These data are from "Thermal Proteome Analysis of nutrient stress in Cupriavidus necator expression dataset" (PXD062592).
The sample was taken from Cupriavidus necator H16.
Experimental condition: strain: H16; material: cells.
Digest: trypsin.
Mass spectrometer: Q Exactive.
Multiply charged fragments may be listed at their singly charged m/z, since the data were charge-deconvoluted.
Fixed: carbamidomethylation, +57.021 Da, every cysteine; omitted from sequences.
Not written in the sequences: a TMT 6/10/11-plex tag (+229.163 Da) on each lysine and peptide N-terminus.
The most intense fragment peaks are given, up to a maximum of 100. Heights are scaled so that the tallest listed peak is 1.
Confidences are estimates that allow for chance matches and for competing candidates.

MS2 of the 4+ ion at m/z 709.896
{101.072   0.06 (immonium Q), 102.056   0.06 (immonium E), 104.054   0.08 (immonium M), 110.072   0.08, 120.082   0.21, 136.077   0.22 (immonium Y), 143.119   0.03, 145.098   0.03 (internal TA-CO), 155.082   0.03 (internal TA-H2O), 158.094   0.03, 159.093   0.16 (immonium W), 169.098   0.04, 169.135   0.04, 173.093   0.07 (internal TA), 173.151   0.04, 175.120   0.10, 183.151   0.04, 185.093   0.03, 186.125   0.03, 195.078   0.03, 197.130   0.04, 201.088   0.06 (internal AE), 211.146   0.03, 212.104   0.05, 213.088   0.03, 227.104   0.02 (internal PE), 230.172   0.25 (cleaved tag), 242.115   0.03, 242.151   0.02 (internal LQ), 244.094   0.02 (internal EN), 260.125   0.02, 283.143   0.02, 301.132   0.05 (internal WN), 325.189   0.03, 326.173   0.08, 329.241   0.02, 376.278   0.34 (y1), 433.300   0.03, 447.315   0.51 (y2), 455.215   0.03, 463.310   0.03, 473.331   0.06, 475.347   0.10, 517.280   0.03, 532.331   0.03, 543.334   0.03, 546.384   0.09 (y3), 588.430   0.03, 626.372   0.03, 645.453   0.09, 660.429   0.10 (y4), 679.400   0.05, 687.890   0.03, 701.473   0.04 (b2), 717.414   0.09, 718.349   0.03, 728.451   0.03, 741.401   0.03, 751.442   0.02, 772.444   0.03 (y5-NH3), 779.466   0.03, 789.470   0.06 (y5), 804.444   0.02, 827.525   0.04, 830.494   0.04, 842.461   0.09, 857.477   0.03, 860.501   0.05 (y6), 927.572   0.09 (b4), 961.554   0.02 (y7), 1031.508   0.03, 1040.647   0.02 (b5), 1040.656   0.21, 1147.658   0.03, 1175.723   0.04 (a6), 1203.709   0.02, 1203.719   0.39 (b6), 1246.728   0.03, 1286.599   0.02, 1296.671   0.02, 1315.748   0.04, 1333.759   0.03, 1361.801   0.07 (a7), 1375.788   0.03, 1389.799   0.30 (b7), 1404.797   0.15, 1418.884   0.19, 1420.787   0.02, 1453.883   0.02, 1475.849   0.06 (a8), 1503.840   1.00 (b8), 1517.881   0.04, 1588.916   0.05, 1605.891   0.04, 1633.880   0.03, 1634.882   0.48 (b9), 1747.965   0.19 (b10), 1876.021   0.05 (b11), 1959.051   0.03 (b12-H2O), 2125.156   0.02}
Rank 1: NKPEIYWNMLQTAENVAK (almost certain)
Mods: only the fixed ones | Elemental formula: C120[13C]12H209N28[15N]3O35S | Calculated monoisotopic mass: 2835.5562 Da | Share of listed intensity explained: 62% | Cleavages seen: 15 of 17 | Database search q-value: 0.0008 | Protein: Acetyl-CoA C-acyltransferase (H16_A1528, Q0KBG1) | Taxon: Cupriavidus necator | Observed mass: 2835.555 Da | Residues whose order the peaks leave open: N1-K2, P3-E4